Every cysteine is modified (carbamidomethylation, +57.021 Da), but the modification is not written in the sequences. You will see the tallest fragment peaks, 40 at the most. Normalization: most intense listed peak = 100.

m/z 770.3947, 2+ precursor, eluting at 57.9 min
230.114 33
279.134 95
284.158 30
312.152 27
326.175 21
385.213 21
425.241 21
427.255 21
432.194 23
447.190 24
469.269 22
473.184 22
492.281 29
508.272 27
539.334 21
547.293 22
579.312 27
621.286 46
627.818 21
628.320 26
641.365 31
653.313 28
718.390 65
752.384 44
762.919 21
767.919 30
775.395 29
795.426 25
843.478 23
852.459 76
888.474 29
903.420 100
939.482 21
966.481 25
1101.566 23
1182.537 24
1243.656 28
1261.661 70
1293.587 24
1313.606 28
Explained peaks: 279.13: y2+ +PY, 641.37: b6+, 852.46: b9+ +PGG, 1261.66: b13+, 1243.66: b13-H2O+
Candidate sequences: {"VPLSPFPGGPPSQPY": "probable, 85%"}
Modifications: none
Chemical formula: C74H106N16O20
Mass error: -1.4 ppm
Share of listed intensity explained: 23%
Bond coverage: 3 of 14
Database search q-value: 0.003
From protein: Regulator of nonsense transcripts 1 homolog (UPF1, Q9FJR0)
Residues: 1002-1016
Peptide ends: one end was not made by the enzyme
Order not shown by the fragments: V1-F6, P7-G9, P10-Q13, P14-Y15

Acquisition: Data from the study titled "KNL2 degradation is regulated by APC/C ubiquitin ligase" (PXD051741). Source species: Arabidopsis thaliana. The sample: extract: IgG bead affinity purification, in-gel tryptic digest. Protease for the digest: trypsin. Data were collected on maXis.